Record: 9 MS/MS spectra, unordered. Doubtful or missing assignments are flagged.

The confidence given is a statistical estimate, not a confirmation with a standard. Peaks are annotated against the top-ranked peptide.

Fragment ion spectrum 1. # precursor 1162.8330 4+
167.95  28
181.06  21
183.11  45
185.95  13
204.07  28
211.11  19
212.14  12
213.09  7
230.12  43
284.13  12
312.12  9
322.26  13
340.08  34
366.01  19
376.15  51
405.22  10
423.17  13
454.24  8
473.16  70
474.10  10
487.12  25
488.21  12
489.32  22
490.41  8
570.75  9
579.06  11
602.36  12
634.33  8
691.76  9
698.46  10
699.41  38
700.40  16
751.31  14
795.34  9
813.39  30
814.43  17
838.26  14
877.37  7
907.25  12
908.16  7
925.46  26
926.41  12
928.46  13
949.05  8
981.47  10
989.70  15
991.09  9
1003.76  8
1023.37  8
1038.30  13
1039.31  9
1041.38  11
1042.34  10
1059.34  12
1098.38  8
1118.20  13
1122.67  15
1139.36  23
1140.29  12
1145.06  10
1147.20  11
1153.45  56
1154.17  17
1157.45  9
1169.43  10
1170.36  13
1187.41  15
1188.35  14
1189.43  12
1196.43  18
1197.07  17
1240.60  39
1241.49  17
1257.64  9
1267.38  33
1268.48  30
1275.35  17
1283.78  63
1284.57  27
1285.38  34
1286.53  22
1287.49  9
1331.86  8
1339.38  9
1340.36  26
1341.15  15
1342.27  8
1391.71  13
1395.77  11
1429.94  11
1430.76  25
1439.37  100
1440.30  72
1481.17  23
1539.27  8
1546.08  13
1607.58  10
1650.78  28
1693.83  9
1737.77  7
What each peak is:
y1	376.15
y2	489.32
y3	602.36
y4	699.41
y5	813.39
y6	928.46
y11	1395.77
y11++	698.46
y16++	989.70
y19++	1153.45
y20++	1196.43
y21++	1240.60
y22++	1283.78
y23++	1340.36
y25++	1439.37
b9	1157.45
b10	1285.38
y5-H2O	795.34
b3-H3PO4	473.16
b5-H2O	751.31
b6-H2O	838.26
b8-H2O	1038.30
b9-H3PO4	1059.34
b9-H2O	1139.36
b10-H2O	1267.38
b13-NH3	1607.58
b24-H2O++	1391.71
b3-H3PO4 M+1	474.10
y2 M+1	490.41
y4 M+1	700.40
y5 M+1	814.43
b8-H2O M+1	1039.31
b9-H2O M+1	1140.29
b10-H2O M+1	1268.48
b10 M+1	1286.53
Top hit: [TMT6plex]-SSS[Phospho]PTSSLTQPIEM[Oxidation]PTLSSSPTEERPTVGPGQQDNPLLK[TMT6plex] [0.50] / [TMT6plex]-S[Phospho]SSPTSSLTQPIEM[Oxidation]PTLSSSPTEERPTVGPGQQDNPLLK[TMT6plex] [0.25] / [TMT6plex]-SS[Phospho]SPTSSLTQPIEM[Oxidation]PTLSSSPTEERPTVGPGQQDNPLLK[TMT6plex] [0.15]
Protein's organism: Homo sapiens; Measured neutral mass: 4647.303 Da

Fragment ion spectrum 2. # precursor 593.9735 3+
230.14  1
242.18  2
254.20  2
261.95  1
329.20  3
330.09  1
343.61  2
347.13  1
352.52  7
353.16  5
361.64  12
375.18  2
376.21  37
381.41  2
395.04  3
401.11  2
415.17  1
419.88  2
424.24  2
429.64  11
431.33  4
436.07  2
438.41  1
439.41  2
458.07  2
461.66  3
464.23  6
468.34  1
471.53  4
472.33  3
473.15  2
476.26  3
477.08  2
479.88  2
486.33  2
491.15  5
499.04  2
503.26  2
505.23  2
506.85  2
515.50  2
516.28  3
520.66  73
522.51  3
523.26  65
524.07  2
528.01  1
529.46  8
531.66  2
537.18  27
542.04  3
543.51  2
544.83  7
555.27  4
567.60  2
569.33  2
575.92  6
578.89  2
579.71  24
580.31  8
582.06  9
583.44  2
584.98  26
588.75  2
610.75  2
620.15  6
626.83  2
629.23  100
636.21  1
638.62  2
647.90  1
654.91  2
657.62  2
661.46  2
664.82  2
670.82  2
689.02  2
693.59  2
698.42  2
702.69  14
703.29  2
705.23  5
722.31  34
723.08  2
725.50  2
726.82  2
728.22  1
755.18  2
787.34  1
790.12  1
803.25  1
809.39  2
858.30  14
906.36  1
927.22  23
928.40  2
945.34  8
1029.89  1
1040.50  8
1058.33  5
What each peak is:
y1	376.21
y2	523.26
y4	722.31
y4++	361.64
y6++	461.66
b6	858.30
b6++	429.64
b7	945.34
b8	1058.33
b8++	529.46
b10++	629.23
b7-H2O	927.22
b7-H3PO4++	424.24
b8-H2O++	520.66
b9-H3PO4++	544.83
b9-H2O++	584.98
b10-H3PO4++	580.31
b11++ or y11++	702.69
y2 M+1	524.07
b7-H2O M+1	928.40
Top hit: [TMT6plex]-FS[Phospho]DGAASIQAFK[TMT6plex] [0.95]
Mods: a TMT 6/10/11-plex tag on the N-terminus, phosphorylation on S2 and a TMT 6/10/11-plex tag on K12; Formula: C72[13C]8H125N16[15N]2O25P; Precursor error: -1.3 ppm; Bonds covered: 5 of 11; Protein's organism: Homo sapiens; Measured neutral mass: 1778.899 Da

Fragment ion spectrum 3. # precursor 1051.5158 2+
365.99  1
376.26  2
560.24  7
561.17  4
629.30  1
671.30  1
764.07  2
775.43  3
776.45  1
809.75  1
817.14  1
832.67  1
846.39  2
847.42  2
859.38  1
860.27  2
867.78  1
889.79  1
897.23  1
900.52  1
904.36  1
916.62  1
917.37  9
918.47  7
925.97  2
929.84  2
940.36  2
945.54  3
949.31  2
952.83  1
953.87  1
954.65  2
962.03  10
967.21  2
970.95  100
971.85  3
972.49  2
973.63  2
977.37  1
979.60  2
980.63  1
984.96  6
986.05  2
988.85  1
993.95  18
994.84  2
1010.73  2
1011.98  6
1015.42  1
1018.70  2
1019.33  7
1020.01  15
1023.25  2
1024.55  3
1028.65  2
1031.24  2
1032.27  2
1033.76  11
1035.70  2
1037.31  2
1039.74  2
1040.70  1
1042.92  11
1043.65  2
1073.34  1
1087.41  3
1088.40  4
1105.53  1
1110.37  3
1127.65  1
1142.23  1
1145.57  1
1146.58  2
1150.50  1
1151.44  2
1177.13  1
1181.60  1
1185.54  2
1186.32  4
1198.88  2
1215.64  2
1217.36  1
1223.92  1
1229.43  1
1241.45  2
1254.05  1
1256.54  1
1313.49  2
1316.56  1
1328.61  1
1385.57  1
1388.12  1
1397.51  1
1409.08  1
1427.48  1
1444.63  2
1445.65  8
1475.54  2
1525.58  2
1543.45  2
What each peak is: nothing assigned
Top hit: no reliable match
Measured neutral mass: 2101.017 Da

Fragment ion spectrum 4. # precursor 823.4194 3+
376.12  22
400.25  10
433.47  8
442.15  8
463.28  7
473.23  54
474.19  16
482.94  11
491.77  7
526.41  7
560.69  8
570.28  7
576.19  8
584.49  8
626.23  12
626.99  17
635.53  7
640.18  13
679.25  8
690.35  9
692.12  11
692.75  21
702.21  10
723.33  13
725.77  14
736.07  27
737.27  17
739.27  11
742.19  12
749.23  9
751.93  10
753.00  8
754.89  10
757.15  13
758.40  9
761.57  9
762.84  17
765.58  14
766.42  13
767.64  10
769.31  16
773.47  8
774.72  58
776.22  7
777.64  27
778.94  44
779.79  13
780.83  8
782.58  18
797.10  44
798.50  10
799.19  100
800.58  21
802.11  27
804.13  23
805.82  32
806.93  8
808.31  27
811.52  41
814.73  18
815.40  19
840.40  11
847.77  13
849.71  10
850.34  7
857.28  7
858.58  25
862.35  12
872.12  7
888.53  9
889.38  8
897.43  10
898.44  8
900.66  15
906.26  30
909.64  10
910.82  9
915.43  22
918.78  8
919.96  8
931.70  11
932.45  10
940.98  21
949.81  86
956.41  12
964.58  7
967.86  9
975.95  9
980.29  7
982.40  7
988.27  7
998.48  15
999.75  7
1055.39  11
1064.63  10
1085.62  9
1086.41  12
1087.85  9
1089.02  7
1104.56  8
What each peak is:
y1	376.12
y2	473.23
y3	640.18
y5	840.40
y6	897.43
y8	1085.62
b5	739.27
b8	982.40
b8++	491.77
b11++	635.53
b13++	736.07
b16++	858.58
b8-H2O	964.58
b15-H2O++	805.82
b18-H3PO4++	949.81
b2-H2O or y6-H3PO4++	400.25
y7 or b18++	998.48
y2 M+1	474.19
Top hit: [TMT6plex]-STPSHGSVSSLNSTGSLS[Phospho]PK[TMT6plex] [0.95]
Mods: a TMT 6/10/11-plex tag on the N-terminus, phosphorylation on S18 and a TMT 6/10/11-plex tag on K20; Formula: C95[13C]8H173N26[15N]2O39P; Precursor error: +0.1 ppm; Bonds covered: 11 of 19; Protein's organism: Homo sapiens; Measured neutral mass: 2467.236 Da

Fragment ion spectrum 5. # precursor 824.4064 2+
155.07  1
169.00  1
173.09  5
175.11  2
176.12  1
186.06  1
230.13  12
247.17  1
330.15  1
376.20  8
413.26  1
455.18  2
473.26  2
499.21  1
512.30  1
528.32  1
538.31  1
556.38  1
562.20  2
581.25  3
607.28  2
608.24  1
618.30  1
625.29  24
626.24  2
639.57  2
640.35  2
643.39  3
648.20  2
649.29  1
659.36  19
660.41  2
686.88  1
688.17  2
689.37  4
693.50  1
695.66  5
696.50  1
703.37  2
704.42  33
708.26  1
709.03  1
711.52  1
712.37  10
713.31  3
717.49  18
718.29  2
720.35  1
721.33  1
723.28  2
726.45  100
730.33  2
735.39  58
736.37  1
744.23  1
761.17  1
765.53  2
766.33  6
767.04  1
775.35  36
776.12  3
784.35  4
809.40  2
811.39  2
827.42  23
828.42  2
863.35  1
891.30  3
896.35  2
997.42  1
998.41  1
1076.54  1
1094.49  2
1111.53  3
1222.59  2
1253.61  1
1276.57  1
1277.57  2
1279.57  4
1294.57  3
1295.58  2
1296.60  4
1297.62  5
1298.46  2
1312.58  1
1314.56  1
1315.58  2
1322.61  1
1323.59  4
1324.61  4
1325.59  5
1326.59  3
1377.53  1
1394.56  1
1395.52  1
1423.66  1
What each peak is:
y1	376.20
y3	659.36
y4	730.33
y5	827.42
y4-H2O	712.37
b2-H3PO4	455.18
b3-H3PO4	556.38
b4-H3PO4	723.28
b6-H3PO4	891.30
precursor-H3PO4++	775.35
y3 M+1	660.41
y5 M+1	828.42
Top hit: [TMT6plex]-S[Phospho]RTS[Phospho]PAPWK[TMT6plex] [0.60] / [TMT6plex]-SRT[Phospho]S[Phospho]PAPWK[TMT6plex] [0.35]
Protein's organism: Homo sapiens; Measured neutral mass: 1646.798 Da

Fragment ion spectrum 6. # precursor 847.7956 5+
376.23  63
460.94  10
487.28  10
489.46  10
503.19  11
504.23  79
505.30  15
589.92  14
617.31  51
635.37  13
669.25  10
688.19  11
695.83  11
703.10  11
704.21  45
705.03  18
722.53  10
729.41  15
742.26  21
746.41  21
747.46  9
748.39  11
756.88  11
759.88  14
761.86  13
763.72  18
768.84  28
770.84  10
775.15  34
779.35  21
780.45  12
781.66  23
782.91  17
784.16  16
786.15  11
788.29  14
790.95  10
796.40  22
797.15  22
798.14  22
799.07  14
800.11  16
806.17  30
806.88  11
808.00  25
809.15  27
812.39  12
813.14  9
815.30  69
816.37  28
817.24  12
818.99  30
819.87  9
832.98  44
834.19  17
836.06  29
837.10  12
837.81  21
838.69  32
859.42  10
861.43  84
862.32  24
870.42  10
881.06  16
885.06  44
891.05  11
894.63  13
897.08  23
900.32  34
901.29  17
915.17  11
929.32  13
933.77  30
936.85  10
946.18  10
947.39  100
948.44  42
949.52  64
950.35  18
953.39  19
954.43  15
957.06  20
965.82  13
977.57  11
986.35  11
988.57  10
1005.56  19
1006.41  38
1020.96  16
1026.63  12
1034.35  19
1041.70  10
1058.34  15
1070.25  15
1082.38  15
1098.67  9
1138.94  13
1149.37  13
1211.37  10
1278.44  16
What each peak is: nothing assigned
Top hit: unidentified
Measured neutral mass: 4233.942 Da

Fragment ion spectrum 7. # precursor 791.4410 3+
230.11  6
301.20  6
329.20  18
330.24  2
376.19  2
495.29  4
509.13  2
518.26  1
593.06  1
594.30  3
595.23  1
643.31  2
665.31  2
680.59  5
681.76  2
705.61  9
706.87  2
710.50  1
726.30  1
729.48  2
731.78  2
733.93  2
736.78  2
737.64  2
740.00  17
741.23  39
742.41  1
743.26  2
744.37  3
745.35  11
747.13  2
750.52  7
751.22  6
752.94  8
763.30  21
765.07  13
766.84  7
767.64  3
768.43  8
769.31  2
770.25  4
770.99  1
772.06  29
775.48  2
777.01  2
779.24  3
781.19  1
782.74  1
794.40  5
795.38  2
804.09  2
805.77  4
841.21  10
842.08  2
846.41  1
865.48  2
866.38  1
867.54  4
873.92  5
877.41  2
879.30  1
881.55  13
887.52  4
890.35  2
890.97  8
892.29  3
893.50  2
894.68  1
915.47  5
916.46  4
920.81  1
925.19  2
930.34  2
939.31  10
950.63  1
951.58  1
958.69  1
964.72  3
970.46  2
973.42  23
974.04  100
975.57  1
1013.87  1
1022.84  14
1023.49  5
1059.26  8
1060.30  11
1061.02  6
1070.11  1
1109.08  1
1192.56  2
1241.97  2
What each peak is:
y8	915.47
y12++	705.61
y13++	741.23
y15++	841.21
y17++	974.04
y18++	1022.84
b1	329.20
b5	763.30
b8	1060.30
y16-H2O++	881.55
b3-H3PO4	495.29
b5-H2O	745.35
b6-H3PO4	794.40
b7-H3PO4	865.48
b11-H3PO4++	680.59
a1	301.20
b6-H3PO4 M+1	795.38
b7-H3PO4 M+1	866.38
y8 M+1	916.46
Top hit: [TMT6plex]-VPS[Phospho]VAEAPQLRPAGTAAAK[TMT6plex] [0.99]
Mods: a TMT 6/10/11-plex tag on the N-terminus, phosphorylation on S3 and a TMT 6/10/11-plex tag on K19; Formula: C96[13C]8H177N26[15N]2O32P; Precursor error: -0.8 ppm; Bonds covered: 8 of 18; Protein's organism: Homo sapiens; Measured neutral mass: 2371.301 Da

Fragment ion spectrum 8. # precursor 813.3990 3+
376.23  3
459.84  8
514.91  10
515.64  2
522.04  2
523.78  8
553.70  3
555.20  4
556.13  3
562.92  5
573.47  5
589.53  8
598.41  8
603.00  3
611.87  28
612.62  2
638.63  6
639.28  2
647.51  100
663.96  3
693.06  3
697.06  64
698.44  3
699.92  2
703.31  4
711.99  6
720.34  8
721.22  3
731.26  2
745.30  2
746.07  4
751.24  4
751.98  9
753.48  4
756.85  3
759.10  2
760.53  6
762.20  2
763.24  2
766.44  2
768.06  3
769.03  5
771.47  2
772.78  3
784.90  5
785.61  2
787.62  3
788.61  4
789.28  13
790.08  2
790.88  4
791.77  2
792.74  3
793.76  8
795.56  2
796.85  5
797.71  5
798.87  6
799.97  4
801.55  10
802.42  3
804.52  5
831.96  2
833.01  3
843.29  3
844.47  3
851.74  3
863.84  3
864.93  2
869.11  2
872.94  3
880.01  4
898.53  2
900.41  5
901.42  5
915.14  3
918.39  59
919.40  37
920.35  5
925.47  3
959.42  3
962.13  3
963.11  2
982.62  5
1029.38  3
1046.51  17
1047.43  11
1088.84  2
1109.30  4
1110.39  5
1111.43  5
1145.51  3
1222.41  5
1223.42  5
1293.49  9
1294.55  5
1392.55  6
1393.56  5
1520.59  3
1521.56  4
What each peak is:
y6	720.34
y8	918.39
y9	1046.51
y9++	523.78
y10	1145.51
b8	1222.41
b8++	611.87
b9	1293.49
b9++	647.51
b10	1392.55
b10++	697.06
b11	1520.59
y6-NH3	703.31
y8-H2O	900.41
y8-NH3	901.42
y9-H2O++	514.91
b11-H2O++	751.98
y6 M+1	721.22
y8 M+1	919.40
y9 M+1	1047.43
b10 M+1	1393.56
b11 M+1	1521.56
Top hit: [TMT6plex]-VYS[Phospho]SSEFLAVQPTPTFAER [0.35] / [TMT6plex]-VYSS[Phospho]SEFLAVQPTPTFAER [0.30] / [TMT6plex]-VYSSS[Phospho]EFLAVQPTPTFAER [0.30]
Protein's organism: Homo sapiens; Measured neutral mass: 2437.175 Da

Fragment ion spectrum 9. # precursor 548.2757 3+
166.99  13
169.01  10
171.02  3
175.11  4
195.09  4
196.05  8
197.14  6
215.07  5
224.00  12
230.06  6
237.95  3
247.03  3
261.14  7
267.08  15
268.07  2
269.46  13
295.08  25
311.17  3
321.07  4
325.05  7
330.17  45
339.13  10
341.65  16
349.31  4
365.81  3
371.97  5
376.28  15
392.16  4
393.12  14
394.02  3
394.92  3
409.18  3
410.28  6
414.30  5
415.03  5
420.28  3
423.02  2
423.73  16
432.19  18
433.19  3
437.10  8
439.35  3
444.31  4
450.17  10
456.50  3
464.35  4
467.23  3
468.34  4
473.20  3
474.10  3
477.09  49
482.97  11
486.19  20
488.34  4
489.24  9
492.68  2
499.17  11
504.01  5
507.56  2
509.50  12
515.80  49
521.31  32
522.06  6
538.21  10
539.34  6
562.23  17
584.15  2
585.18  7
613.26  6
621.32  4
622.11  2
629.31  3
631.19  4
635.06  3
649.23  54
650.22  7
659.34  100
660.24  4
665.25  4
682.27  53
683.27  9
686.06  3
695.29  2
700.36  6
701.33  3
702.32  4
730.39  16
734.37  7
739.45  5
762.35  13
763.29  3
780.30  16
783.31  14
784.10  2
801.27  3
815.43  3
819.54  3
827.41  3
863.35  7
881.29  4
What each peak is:
y1	175.11
y4	584.15
y6	780.30
y7	881.29
y9++	562.23
b1	393.12
b3	649.23
b4	762.35
y4-H3PO4	486.19
y5-H3PO4	585.18
y6-H3PO4	682.27
y6-H3PO4++	341.65
y7-H3PO4	783.31
a3	621.32
b5++ or y7-H2O++	432.19
b2 or b7-H2O++	521.31
precursor-H3PO4+++	515.80
b1 M+1	394.02
b3 M+1	650.22
b4 M+1	763.29
Top hit: [TMT6plex]-YQQITPVNQS[Phospho]R [0.99]
Mods: a TMT 6/10/11-plex tag on the N-terminus and phosphorylation on S10; Formula: C65[13C]4H113N19[15N]O24P; Precursor error: -1.6 ppm; Bonds covered: 7 of 10; Protein's organism: Homo sapiens; Measured neutral mass: 1641.805 Da

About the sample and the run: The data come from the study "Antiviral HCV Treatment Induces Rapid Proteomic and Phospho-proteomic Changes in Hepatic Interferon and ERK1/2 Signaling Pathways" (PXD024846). Sample organism: Homo sapiens. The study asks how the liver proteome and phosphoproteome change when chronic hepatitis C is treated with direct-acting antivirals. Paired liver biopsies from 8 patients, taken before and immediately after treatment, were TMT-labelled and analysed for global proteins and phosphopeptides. Run on Orbitrap Fusion. Fragments were measured at unit resolution, so match them within 0.5 m/z.